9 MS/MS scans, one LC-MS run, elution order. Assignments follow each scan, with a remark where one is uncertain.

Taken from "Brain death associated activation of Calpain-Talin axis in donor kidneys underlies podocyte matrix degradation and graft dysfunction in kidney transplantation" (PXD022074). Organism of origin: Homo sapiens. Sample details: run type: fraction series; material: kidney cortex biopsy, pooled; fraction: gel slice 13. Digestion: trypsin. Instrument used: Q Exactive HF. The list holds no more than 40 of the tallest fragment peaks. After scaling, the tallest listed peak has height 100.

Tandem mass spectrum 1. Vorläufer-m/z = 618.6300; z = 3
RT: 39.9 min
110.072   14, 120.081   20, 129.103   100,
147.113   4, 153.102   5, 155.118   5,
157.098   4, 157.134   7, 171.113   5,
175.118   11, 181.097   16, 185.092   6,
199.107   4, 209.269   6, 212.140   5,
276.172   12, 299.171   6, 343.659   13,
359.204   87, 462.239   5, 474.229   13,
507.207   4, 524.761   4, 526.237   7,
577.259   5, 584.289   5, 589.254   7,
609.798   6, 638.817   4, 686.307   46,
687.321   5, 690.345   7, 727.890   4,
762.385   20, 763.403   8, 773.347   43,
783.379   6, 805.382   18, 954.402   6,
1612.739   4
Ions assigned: 175.118 is y1, 359.204 is y3, 474.229 is y4, 589.254 is y5, 686.307 is y6, 343.659 is y6 2+, 773.347 is y7, 524.761 is y9 2+, 638.817 is y11 2+, 687.321 is y12-H2O 2+, 157.098 is int. SP-CO, 185.092 is int. SP, 276.172 is int. FK, 507.207 is int. YDLD, 120.081 is immonium F
What it could be:
1. NGKYDLDFKSPDDP[+15.9949]AR | 75%

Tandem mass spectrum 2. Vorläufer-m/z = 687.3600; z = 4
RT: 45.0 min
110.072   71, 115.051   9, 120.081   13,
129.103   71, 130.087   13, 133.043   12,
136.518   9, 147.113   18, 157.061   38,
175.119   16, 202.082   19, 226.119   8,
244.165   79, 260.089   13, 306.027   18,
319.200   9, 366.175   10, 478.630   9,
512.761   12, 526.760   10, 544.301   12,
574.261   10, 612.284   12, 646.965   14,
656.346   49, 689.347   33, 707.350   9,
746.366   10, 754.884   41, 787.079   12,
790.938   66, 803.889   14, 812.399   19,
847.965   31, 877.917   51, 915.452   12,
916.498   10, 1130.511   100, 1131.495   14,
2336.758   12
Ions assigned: 147.113 is y1, 319.200 is y3, 544.301 is y5, 790.938 is y15 2+, 847.965 is y16 2+, 916.498 is y17 2+, 787.079 is y21 3+, 260.089 is b2, 574.261 is b4, 915.452 is b7, 526.760 is b8 2+, 129.103 is y1-H2O, 130.087 is y1-NH3, 366.175 is int. DIH, 110.072 is immonium H
What it could be:
1. SD[+57.0215]KWIDIHNPATNEVIGRVPQATK | 25%
2. [+57.0215]-SDKWIDIHNPATNEVIGRVPQATK | 10%

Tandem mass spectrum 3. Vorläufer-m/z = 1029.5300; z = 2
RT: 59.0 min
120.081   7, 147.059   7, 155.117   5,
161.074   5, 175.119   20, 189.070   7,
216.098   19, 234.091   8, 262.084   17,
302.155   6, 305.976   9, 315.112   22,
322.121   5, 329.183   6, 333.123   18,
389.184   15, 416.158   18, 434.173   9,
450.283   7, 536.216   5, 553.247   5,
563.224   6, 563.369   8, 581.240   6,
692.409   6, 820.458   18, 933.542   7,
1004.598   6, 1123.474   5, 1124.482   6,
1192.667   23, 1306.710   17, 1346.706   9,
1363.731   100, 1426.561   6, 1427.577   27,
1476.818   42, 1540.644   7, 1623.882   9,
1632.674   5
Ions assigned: 175.119 is y1, 450.283 is y3, 563.369 is y4, 692.409 is y5, 820.458 is y6, 933.542 is y7, 1004.598 is y8, 1124.482 is b11, 536.216 is b5-H2O, 120.081 is immonium F
What it could be:
1. M[+15.9949]SATFIGNNTAIQELFKR with an M+1 precursor | 85%
Backbone bonds with an ion: 7 of 17 | Stretches of unproven order: M1-T10, F16-K17

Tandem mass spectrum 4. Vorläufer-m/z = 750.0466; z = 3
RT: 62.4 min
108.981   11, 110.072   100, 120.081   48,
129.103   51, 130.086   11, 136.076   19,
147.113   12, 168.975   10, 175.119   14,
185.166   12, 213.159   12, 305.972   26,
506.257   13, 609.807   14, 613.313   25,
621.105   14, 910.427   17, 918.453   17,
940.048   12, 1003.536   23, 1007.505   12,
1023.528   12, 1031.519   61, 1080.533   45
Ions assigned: 147.113 is y1, 506.257 is y6, 910.427 is y10, 1023.528 is y11, 1080.533 is y12, 918.453 is b7, 1031.519 is b8, 613.313 is b10 2+, 129.103 is y1-H2O, 130.086 is y1-NH3, 1003.536 is a8, 110.072 is immonium H, 120.081 is immonium F, 136.076 is immonium Y
What it could be:
1. [+27.9949]-WRYPSLSLHGIEGAFSGSGAK | 20%
2. WRYPS[+27.9949]LSLHGIEGAFSGSGAK | 10%
3. WRYPSLS[+27.9949]LHGIEGAFSGSGAK | 10%

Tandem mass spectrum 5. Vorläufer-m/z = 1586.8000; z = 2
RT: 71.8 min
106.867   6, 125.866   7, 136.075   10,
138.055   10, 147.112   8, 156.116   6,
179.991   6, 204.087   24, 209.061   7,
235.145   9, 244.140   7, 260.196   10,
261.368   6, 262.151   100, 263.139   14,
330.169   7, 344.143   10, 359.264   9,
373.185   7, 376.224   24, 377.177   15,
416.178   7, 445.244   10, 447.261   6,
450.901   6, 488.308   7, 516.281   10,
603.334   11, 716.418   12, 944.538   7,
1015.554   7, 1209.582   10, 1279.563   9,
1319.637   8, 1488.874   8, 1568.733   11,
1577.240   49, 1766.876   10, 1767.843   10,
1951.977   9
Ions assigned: 147.112 is y1, 260.196 is y2, 359.264 is y3, 488.308 is y4, 603.334 is y5, 716.418 is y6, 944.538 is y8, 1015.554 is y9, 1766.876 is y15, 1951.977 is y17, 1319.637 is y23 2+, 263.139 is b2, 376.224 is b3, 447.261 is b4, 516.281 is b5-H2O, 235.145 is a2, 344.143 is int. LDN[+0.9840], 373.185 is int. PFQ, 416.178 is int. DN[+0.9840]GK, 136.075 is immonium Y
What it could be:
1. VYLASLETLDN[+0.9840]GKPFQESYALDLDEVIK with an M+1 precursor | 85%
Backbone bonds with an ion: 14 of 27 | Stretches of unproven order: V1-Y2, L6-N11, G12-K13, P14-Y19, L21-D22

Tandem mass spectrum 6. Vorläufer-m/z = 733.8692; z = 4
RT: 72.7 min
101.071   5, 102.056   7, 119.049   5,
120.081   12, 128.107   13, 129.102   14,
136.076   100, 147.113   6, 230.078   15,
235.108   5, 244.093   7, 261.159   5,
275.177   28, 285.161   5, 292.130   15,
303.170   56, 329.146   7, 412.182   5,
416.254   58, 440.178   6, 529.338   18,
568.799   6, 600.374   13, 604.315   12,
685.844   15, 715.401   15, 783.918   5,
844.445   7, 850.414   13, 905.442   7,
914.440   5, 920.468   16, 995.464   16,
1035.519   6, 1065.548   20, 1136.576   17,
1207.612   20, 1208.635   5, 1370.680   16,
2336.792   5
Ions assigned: 147.113 is y1, 1065.548 is y9, 1136.576 is y10, 568.799 is y10 2+, 1207.612 is y11, 604.315 is y11 2+, 1370.680 is y12, 685.844 is y12 2+, 995.464 is y17 2+, 303.170 is b2, 416.254 is b3, 529.338 is b4, 600.374 is b5, 715.401 is b6, 844.445 is b7, 129.102 is y1-H2O, 285.161 is b2-H2O, 128.107 is a1, 275.177 is a2, 230.078 is int. DN, 235.108 is int. YA, 244.093 is int. QD, 261.159 is int. FL, 292.130 is int. YQ, 329.146 is int. DNV, 101.071 is immonium Q, 102.056 is immonium E, 120.081 is immonium F, 136.076 is immonium Y
What it could be:
1. [+42.0106]-LFLLADEVYQDNVYAAGSQFHSFKK | 90%
Backbone bonds with an ion: 12 of 24 | Stretches of unproven order: L1-F2, Y9-V13, G17-K24

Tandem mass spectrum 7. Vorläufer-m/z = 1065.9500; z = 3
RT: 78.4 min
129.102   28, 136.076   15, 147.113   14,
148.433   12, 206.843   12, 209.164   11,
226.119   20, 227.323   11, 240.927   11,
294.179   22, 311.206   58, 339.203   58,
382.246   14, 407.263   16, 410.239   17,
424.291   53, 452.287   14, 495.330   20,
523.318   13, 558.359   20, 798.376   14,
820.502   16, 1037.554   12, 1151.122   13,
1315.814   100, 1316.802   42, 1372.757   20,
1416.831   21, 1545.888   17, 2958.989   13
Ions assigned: 147.113 is y1, 558.359 is y5, 820.502 is y7, 1315.814 is y12, 1416.831 is y13, 339.203 is b4, 452.287 is b5, 523.318 is b6, 129.102 is y1-H2O, 311.206 is a4, 424.291 is a5, 495.330 is a6, 226.119 is int. GPA, 136.076 is immonium Y
What it could be:
1. LGPALATGNVVVMKVAEQTPLTALYVANLIK with an M+1 precursor | 45%
2. LGPALATGNVVVMKVAEQ[+0.9840]TPLTALYVANLIK | 25%
3. LGPALATGN[+0.9840]VVVMKVAEQTPLTALYVANLIK | 20%

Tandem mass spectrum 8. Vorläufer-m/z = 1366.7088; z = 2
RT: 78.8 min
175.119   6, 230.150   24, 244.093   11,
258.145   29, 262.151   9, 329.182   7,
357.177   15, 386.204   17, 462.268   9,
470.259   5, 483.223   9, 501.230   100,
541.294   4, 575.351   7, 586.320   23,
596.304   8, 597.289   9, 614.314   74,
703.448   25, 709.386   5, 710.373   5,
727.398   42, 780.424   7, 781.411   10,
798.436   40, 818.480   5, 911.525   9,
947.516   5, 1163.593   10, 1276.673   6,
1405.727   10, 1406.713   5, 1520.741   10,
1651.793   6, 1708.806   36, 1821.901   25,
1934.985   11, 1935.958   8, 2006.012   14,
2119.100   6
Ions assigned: 175.119 is y1, 262.151 is y2, 462.268 is y4, 575.351 is y5, 703.448 is y6, 818.480 is y7, 947.516 is y8, 1163.593 is y10, 1276.673 is y11, 1405.727 is y12, 1520.741 is y13, 1651.793 is y14, 1708.806 is y15, 1821.901 is y16, 1934.985 is y17, 2006.012 is y18, 2119.100 is y19, 258.145 is b2, 386.204 is b3, 501.230 is b4, 614.314 is b5, 727.398 is b6, 798.436 is b7, 911.525 is b8, 483.223 is b4-H2O, 596.304 is b5-H2O, 597.289 is b5-NH3, 709.386 is b6-H2O, 710.373 is b6-NH3, 780.424 is b7-H2O, 781.411 is b7-NH3, 230.150 is a2, 586.320 is a5, 244.093 is int. QD, 357.177 is int. LQD, 470.259 is int. LQDI
What it could be:
1. [+57.0215]-SLQDIIAILGMDELSEEDKLTVSR | 75%

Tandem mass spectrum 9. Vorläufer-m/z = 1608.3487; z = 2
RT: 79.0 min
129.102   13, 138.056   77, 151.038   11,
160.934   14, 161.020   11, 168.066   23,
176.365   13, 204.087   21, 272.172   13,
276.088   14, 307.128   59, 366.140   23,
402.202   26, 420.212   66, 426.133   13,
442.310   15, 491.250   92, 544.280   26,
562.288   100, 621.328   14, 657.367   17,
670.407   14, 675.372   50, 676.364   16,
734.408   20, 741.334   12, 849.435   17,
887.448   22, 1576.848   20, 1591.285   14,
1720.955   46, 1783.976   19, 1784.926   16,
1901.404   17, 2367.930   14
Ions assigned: 621.328 is y5, 734.408 is y6, 849.435 is y7, 307.128 is b2, 420.212 is b3, 491.250 is b4, 562.288 is b5, 675.372 is b6, 129.102 is y1-H2O, 402.202 is b3-H2O, 544.280 is b5-H2O, 657.367 is b6-H2O, 887.448 is b8-H2O
What it could be:
1. [+42.0106]-TYLAALETLDNGKPYVISYLVDLDM[+15.9949]VLK | 40%